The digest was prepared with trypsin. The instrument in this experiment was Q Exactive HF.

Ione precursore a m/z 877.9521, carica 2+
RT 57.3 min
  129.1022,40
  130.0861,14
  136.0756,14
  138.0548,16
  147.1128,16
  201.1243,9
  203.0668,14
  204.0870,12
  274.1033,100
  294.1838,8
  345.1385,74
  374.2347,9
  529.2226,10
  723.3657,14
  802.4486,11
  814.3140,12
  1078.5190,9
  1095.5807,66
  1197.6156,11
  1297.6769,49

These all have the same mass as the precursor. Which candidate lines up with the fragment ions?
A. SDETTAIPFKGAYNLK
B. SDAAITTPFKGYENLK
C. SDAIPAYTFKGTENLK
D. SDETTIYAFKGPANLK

Option B: SDAAITTPFKGYENLK.

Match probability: 0.99
Assigned peaks:
mz,ion
274.1033,b3+
345.1385,b4+
1095.5807,y9+
1297.6769,y11+
129.1022,y1-H2O+
147.1128,y1+
130.0861,y1-NH3+
203.0668,b2+
723.3657,y6+
136.0756,immonium Y
374.2347,y3+